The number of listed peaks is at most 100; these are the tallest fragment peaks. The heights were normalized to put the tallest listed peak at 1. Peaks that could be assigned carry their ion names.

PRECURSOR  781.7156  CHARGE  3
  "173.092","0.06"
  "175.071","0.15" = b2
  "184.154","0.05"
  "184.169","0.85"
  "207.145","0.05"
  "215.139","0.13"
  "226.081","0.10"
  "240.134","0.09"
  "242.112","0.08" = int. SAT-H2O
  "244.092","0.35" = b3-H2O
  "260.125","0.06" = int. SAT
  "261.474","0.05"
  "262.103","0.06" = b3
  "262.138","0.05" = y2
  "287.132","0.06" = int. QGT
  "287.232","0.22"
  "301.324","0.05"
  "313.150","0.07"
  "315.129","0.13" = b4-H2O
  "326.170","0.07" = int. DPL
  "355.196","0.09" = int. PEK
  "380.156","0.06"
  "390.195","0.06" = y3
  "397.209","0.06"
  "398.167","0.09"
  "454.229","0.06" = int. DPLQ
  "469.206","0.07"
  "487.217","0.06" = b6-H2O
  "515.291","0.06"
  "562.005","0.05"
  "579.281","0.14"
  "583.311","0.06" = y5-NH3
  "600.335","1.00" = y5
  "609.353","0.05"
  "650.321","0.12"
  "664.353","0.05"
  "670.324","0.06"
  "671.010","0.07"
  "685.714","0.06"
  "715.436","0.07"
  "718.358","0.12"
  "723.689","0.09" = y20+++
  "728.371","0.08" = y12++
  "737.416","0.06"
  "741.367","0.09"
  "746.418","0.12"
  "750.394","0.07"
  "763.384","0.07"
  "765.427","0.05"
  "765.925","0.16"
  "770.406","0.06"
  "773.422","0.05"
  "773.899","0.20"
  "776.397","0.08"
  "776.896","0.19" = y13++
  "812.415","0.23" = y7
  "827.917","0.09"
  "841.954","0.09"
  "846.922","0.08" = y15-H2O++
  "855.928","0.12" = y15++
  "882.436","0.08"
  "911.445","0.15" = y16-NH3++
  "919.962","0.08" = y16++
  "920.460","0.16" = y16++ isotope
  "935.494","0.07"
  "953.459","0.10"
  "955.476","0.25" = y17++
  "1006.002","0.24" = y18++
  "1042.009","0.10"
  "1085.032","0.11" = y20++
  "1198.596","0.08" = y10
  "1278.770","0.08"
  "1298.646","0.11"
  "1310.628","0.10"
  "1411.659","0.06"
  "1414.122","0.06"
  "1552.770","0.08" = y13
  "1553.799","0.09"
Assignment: SSSATAQGTPEKKEEPDPLQDK (99%)
Calculated mass: 2342.1238 Da; Explained intensity: 47%; Cleavages seen: 13 of 21; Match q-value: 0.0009; Source protein: Protein FAM210A (FAM210A, Q96ND0); Organism: Homo sapiens; Observed mass: 2342.125 Da

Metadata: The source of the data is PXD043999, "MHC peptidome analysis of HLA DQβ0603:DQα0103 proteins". Sample origin: Homo sapiens. Experimental condition: material: EBV-transformed B cell line, HLA-DQ peptidome. No protease was used to prepare these peptides. Mass spectrometer: Q Exactive. Fragmentation method: HCD.